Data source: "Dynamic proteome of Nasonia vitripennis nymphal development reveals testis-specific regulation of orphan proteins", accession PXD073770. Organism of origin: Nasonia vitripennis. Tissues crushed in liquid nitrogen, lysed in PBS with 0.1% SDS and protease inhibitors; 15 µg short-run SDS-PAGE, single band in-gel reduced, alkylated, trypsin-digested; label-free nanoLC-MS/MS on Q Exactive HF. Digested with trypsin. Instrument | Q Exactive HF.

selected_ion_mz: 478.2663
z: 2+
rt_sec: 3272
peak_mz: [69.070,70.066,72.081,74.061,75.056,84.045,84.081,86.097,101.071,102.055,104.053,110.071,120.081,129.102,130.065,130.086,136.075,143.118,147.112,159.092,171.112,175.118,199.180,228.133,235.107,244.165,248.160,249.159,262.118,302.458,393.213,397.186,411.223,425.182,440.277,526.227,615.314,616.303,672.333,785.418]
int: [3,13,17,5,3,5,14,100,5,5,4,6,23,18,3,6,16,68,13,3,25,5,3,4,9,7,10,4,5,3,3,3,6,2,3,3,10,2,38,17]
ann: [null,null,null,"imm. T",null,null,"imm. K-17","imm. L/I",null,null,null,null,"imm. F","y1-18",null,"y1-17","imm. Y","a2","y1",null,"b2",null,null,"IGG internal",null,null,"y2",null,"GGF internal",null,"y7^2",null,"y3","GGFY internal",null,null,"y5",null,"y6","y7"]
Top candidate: GIIGGFYTK
ID confidence: 99%
Precursor error: +0.6 ppm
Intensity explained: 78%
Taxon: Nasonia vitripennis
Precursor neutral mass: 954.518 Da
Order not fixed by the main ion series: G1-I2, G5-F6